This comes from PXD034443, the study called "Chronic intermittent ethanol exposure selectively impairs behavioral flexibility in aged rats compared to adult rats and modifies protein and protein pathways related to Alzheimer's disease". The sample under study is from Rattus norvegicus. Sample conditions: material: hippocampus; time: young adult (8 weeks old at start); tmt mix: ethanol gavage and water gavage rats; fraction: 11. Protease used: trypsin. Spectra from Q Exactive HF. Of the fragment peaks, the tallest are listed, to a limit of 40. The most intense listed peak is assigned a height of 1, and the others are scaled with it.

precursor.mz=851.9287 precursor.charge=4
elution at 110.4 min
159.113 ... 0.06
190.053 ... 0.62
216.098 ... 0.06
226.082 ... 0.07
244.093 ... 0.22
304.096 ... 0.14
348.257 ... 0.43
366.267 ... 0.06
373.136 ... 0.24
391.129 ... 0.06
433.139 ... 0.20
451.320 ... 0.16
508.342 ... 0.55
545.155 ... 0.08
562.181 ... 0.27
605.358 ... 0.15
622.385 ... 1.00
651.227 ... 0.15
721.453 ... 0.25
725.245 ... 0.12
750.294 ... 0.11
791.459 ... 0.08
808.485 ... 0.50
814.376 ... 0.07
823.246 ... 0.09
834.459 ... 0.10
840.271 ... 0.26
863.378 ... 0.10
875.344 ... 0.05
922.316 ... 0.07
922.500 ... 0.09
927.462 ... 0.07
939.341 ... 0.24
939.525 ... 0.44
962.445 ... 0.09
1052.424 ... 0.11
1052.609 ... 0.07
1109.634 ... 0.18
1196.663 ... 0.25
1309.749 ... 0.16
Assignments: 451.320: y1, 508.342: y2, 622.385: y3, 721.453: y4, 808.485: y5, 939.525: y6, 1052.609: y7, 1109.634: y8, 1196.663: y9, 1309.749: y10, 190.053: b1, 304.096: b2, 433.139: b3, 562.181: b4, 725.245: b5, 840.271: b6, 939.341: b7, 1052.424: b8, 605.358: y3-NH3, 791.459: y5-NH3, 922.500: y6-NH3, 545.155: b4-NH3, 823.246: b6-NH3, 875.344: b7-CH4SO, 922.316: b7-NH3, 216.098: int GTG, 226.082: int NE-H2O, 244.093: int NE, 373.136: int NEE, 391.129: int TEC[+57.0215]
Candidates, best first: {"[+42.0106]-M[+15.9949]NEEYDVIVLGTGLTEC[+57.0215]ILSGIMSVNGK[+304.2071]": "99%"}
Modified residues: acetylation on the N-terminus, oxidation on M1, carbamidomethylation on C17 and a TMTpro tag on K28; Elemental formula: C140[13C]7H243N33[15N]2O50S3; Protein's organism: Rattus norvegicus; Residues the ladder does not order: V9-I18